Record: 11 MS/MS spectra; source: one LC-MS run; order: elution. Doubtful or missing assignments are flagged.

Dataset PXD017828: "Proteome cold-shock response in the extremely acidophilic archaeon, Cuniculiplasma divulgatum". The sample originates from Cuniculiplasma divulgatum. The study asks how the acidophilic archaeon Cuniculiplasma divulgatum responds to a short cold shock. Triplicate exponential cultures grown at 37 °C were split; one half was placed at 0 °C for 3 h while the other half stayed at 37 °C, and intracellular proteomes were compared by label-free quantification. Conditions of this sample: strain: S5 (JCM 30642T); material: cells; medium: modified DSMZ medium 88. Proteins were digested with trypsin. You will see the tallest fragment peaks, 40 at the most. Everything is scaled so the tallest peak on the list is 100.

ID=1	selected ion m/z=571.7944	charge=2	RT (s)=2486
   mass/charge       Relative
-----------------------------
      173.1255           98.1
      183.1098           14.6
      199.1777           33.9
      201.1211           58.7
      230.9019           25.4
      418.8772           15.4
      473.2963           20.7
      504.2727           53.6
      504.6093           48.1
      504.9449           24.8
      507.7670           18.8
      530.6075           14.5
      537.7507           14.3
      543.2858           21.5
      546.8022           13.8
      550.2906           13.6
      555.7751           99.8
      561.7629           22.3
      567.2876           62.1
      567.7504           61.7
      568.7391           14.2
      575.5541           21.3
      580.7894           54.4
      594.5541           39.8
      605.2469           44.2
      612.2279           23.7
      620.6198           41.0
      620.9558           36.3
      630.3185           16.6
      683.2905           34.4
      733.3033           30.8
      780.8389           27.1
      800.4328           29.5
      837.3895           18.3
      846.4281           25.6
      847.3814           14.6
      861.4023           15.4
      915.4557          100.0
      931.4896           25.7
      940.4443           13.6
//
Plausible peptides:
#1 NIDGLTPEQR (90%)
PTMs: none
Calculated monoisotopic mass: 1141.5728 Da
Precursor mass error: +1.3 ppm
Explained intensity: 11%
Peak annotations: {"630.3185": "y5", "800.4328": "y7", "915.4557": "y8"}

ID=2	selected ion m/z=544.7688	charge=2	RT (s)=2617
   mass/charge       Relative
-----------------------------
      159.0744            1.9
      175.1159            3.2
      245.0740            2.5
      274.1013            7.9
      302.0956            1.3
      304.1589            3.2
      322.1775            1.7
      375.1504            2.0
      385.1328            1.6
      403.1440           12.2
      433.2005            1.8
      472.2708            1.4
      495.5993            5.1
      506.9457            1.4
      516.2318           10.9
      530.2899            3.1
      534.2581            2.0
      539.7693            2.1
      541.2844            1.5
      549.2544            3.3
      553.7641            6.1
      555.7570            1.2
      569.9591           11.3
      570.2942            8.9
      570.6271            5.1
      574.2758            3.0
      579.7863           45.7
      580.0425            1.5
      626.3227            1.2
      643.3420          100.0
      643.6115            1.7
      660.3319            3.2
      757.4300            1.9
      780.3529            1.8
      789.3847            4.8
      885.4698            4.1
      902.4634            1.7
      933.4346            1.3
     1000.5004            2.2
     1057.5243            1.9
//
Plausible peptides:
#1 GEIEELENR (90%)
PTMs: none
Calculated monoisotopic mass: 1087.5146 Da
Precursor mass error: +7.8 ppm
Explained intensity: 5%
Peak annotations: {"159.0744": "a2", "175.1159": "y1", "660.3319": "y5", "789.3847": "y6", "902.4634": "y7"}

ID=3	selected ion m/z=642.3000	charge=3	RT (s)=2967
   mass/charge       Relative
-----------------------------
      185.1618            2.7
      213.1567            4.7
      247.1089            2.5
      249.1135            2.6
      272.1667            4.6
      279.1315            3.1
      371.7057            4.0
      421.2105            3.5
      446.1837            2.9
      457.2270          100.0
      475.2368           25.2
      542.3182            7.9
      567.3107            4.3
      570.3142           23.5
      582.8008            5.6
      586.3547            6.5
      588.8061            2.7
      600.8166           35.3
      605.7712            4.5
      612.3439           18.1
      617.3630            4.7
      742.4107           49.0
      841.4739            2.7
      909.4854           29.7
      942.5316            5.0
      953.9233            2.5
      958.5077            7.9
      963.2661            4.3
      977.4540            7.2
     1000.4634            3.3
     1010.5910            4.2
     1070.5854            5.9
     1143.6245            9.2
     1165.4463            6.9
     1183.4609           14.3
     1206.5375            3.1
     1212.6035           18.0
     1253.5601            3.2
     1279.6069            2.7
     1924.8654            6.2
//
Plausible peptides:
#1 GC(cam)EEESYKTVPAELANK (60%)
Peak annotations: {"371.7057": "y7 2+", "742.4107": "y7", "841.4739": "y8", "942.5316": "y9"}

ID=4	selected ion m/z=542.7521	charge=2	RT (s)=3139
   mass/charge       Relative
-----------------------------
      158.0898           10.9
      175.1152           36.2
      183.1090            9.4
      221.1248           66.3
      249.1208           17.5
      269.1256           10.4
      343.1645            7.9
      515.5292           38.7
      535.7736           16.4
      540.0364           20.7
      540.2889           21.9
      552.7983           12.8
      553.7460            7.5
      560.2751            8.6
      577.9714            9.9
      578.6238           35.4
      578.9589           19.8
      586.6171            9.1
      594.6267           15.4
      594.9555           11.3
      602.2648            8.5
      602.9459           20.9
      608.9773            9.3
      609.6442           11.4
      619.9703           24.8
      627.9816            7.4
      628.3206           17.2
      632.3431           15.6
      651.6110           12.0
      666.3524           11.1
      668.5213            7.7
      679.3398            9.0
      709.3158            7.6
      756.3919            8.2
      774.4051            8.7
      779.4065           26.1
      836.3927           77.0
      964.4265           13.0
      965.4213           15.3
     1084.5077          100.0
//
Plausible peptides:
#1 TFIDGFNDR (60%)
Peak annotations: {"158.0898": "y1-NH3", "221.1248": "a2", "249.1208": "b2", "836.3927": "y7", "1084.5077": "precursor"}

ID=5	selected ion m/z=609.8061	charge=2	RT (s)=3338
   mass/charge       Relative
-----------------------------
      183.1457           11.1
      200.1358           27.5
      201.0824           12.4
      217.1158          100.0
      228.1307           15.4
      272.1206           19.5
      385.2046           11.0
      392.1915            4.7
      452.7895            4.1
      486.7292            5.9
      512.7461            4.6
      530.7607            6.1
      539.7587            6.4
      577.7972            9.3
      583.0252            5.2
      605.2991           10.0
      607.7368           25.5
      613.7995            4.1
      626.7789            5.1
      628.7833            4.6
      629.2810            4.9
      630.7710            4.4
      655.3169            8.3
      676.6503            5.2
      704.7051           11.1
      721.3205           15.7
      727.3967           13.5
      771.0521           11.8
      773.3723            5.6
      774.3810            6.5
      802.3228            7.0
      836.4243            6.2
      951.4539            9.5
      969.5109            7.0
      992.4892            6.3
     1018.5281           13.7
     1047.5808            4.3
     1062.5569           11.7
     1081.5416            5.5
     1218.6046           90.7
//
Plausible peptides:
#1 AEALLDDVMNK (90%)
PTMs: none
Calculated monoisotopic mass: 1217.5962 Da
Precursor mass error: +1.2 ppm
Explained intensity: 14%
Peak annotations: {"201.0824": "b2", "272.1206": "b3", "385.2046": "b4", "392.1915": "y3", "721.3205": "y6", "1018.5281": "y9"}

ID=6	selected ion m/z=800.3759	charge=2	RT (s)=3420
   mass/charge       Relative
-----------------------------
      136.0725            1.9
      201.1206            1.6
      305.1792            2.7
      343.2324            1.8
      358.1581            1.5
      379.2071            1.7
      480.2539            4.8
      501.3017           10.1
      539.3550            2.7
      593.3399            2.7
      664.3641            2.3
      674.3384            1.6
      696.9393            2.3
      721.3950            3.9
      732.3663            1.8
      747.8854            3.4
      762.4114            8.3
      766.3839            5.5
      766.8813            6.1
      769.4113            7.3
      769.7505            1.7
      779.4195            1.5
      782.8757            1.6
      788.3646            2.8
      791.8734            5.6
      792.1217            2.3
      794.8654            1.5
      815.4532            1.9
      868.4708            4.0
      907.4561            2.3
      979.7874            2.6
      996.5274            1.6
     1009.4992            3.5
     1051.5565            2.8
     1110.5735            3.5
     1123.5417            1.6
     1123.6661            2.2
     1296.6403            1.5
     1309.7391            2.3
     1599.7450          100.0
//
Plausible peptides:
#1 SDTGENQFQITFGR (90%)
PTMs: none
Calculated monoisotopic mass: 1598.7325 Da
Precursor mass error: +3.0 ppm
Explained intensity: 58%
Peak annotations: {"379.2071": "y3", "480.2539": "y4", "593.3399": "y5", "721.3950": "y6", "791.8734": "precursor-NH3 2+", "868.4708": "y7", "996.5274": "y8", "1110.5735": "y9", "1296.6403": "y11", "1599.7450": "precursor"}

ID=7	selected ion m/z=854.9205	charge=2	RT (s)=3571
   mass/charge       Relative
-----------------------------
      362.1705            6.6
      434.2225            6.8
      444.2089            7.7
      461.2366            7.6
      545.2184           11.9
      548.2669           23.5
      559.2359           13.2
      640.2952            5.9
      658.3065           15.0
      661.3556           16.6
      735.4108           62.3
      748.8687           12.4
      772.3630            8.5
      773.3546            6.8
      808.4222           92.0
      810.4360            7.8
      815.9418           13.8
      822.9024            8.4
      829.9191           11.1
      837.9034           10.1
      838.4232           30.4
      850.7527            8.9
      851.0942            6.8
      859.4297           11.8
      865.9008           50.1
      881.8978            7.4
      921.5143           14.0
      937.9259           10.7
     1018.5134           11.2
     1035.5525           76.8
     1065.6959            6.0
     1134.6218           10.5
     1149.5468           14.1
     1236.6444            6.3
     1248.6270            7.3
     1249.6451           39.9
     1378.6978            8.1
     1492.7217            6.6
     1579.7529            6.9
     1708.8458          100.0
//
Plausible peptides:
#1 FDVVVMDTAPTGESLK (90%)
PTMs: none
Calculated monoisotopic mass: 1707.8389 Da
Precursor mass error: -7.3 ppm
Explained intensity: 19%
Peak annotations: {"362.1705": "b3", "461.2366": "b4", "1018.5134": "y10", "1149.5468": "y11", "1248.6270": "y12", "1708.8458": "precursor"}

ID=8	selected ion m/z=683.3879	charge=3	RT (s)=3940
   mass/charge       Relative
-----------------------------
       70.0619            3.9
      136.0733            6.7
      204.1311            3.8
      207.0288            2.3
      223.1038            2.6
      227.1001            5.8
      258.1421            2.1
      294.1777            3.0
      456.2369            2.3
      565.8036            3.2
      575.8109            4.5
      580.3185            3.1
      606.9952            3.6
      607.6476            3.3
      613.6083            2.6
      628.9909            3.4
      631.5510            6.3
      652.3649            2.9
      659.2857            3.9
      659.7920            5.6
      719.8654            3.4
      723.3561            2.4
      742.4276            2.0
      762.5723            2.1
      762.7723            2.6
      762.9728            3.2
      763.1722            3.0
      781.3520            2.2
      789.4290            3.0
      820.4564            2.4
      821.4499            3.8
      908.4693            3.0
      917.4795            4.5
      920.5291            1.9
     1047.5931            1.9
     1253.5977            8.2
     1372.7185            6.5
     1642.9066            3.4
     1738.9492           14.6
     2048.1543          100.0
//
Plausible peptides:
#1 IVPPSTGIVHQVNLEFLGK (90%)
PTMs: none
Calculated monoisotopic mass: 2047.1466 Da
Precursor mass error: -2.3 ppm
Explained intensity: 52%
Peak annotations: {"204.1311": "y2", "580.3185": "y16 3+", "652.3649": "b7", "820.4564": "y7", "821.4499": "y15 2+", "1738.9492": "y16", "2048.1543": "precursor"}

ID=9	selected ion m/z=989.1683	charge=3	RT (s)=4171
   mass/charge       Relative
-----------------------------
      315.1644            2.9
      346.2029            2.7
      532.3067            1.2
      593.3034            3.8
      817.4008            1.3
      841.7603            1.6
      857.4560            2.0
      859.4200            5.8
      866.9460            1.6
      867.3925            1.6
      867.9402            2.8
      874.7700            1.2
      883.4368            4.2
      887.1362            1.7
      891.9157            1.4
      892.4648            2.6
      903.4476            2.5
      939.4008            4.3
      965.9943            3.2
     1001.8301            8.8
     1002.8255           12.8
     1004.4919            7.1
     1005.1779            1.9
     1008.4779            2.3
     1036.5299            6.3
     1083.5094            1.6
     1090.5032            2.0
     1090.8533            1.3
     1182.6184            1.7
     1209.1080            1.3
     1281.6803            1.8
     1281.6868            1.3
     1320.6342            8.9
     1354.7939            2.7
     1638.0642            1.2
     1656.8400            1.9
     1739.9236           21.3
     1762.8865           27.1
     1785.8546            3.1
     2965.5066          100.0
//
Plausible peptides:
#1 IVQTSSNPQNLVLDC(cam)FLGSGTTTSVAQK (60%)
Peak annotations: {"346.2029": "y3", "532.3067": "y5", "883.4368": "y17-H2O 2+", "892.4648": "y9", "1036.5299": "y11", "1182.6184": "b11", "1281.6803": "b12", "2965.5066": "precursor"}

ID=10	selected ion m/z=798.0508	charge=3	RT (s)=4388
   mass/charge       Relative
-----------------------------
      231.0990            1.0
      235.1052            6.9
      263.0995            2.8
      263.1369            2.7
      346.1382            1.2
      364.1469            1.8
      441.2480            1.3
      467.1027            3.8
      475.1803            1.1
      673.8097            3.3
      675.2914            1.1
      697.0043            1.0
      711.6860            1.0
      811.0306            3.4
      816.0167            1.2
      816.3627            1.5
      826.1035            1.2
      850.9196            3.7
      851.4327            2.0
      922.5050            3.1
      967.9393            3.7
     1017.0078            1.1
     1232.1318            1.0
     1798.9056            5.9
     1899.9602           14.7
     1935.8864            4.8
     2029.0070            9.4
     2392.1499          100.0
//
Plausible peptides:
#1 DFTETVDNFDSAKPGDLVFFK (90%)
PTMs: none
Calculated monoisotopic mass: 2391.1271 Da
Precursor mass error: +1.5 ppm
Explained intensity: 82%
Peak annotations: {"235.1052": "a2", "263.0995": "b2", "346.1382": "b3-H2O", "364.1469": "b3", "441.2480": "y3", "475.1803": "b4-H2O", "675.2914": "b6-H2O", "922.5050": "y8", "967.9393": "b18-NH3 2+", "1798.9056": "y16", "1899.9602": "y17", "2029.0070": "y18", "2392.1499": "precursor"}

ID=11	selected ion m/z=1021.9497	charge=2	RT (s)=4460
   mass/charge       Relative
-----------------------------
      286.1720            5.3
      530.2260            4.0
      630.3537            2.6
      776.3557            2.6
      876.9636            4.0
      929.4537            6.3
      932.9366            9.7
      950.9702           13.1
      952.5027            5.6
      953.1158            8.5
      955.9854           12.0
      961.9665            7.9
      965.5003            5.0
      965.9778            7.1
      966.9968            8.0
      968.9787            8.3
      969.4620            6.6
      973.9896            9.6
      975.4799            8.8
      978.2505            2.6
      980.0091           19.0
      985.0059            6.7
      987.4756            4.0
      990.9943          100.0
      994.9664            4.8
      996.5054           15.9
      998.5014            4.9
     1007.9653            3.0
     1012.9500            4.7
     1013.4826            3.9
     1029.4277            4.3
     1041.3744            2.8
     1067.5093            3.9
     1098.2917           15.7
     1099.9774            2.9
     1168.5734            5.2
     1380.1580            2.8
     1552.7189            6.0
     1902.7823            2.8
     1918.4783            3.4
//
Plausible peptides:
#1 MTEDFTSEAIEYFTGSSK (60%)
Peak annotations: {"1012.9500": "precursor-H2O 2+", "1013.4826": "y9-H2O"}